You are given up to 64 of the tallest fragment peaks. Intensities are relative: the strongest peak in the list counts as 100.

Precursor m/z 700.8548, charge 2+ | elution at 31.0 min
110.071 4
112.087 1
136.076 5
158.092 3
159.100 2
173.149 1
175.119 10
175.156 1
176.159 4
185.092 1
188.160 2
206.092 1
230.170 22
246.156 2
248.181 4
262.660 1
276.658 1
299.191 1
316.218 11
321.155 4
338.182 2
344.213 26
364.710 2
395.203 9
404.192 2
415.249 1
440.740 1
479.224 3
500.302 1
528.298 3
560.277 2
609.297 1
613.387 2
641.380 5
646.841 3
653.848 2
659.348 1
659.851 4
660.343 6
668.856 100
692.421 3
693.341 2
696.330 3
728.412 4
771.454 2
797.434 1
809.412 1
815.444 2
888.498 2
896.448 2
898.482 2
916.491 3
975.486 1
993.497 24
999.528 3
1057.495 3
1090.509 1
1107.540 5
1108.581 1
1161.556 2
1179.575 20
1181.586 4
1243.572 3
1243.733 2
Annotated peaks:
- y1, 175.119
- y2, 338.182
- y9, 1057.495
- b1, 344.213
- b3, 528.298
- b4, 641.380
- b5, 728.412
- b6, 815.444
- b7, 916.491
- y1-NH3, 158.092
- y2-NH3, 321.155
- y5-CH4SO, 609.297
- y6-CH4SO, 696.330
- y7-CH4SO, 809.412
- y8-CH4SO, 896.448
- y9-CH4SO, 993.497
- b6-H2O, 797.434
- b7-H2O, 898.482
- b8-CH4SO, 999.528
- a1, 316.218
- a3, 500.302
- a4, 613.387
- a7, 888.498
- p-CH4SO++, 668.856
- immonium R-NH3, 112.087
- immonium Y, 136.076
- whole tag, 230.170
Best match: [TMT6plex]-NPSISSTM[Oxidation]YR
Match probability: 0.99
Mods: a TMT 6/10/11-plex tag on the N-terminus and oxidation on M8
Molecular formula: C56[13C]4H98N15[15N]O20S
Calculated mass: 1399.6969 Da
Cleavages seen: 8 of 9
Protein match: Early transcribed membrane protein 2 (PF3D7_0202500, O96128)
Species: Plasmodium falciparum
Peptide ends: one end was not made by the enzyme
Residues the ladder does not order: P2-S3

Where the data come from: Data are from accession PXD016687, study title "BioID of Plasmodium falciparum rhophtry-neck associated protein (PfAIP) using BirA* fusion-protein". Organism of origin: Plasmodium falciparum. The sample: material: schizont-infected erythrocytes; genotype: PfAIP-2xFKBP-GFP with mCherry-FRB-BirA* ligase; extract: streptavidin enrichment of biotinylated proteins; method: TMT labelling, nanoLC-MS/MS Q Exactive Plus, positive DDA; mixed samples: rapalog-treated and untreated. Protease for the digest: trypsin.